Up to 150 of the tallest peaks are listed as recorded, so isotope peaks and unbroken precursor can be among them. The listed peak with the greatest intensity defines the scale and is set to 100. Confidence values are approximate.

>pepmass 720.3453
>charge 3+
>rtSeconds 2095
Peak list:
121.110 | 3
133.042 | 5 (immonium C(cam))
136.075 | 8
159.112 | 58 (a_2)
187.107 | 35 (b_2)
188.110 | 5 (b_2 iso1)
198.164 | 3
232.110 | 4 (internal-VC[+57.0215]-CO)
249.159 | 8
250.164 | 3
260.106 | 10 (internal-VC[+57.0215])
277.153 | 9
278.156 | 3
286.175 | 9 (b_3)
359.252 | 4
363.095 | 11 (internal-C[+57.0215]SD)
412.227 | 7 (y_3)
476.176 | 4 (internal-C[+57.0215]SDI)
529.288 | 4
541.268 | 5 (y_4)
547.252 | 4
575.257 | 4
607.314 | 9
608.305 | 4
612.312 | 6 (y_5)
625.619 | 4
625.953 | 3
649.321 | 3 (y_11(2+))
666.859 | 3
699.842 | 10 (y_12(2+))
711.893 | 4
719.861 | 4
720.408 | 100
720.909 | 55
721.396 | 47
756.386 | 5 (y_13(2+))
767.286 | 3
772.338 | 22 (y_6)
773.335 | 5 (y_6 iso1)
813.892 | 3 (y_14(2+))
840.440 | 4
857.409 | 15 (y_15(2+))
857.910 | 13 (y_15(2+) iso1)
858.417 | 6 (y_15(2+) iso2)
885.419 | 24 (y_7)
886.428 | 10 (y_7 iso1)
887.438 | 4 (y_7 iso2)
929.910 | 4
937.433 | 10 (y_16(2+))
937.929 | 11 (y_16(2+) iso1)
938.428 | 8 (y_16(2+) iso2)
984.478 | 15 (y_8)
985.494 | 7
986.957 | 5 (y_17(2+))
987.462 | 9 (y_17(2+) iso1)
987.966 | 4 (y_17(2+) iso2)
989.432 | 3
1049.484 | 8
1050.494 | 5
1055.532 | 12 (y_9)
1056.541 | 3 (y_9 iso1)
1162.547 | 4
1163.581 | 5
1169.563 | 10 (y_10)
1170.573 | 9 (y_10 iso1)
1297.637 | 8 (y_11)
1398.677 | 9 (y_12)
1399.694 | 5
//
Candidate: SVVC[+57.0215]SDITQNAVIC[+57.0215]AEHQK
Match confidence: almost certain
PTMs: carbamidomethylation on C4 and carbamidomethylation on C14 | Molecular formula: C88H147N27O32S2 | Error: -0.3 ppm | Matched intensity: 54% | Cleavages seen: 15 of 18 | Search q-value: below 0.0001 | Protein: RNA helicase (ddx-46, Q965K2) | Taxon: Caenorhabditis elegans | Order not fixed by the main ion series: S1-V2, H17-K19

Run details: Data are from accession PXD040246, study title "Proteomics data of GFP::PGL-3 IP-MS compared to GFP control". The sample analysed here came from Caenorhabditis elegans. Sample conditions: material: embryos; treatment: heat stress (26 °C); extract: GFP-Trap immunoprecipitation. Digestion was done with trypsin. Measured on Orbitrap Exploris 480 (HCD).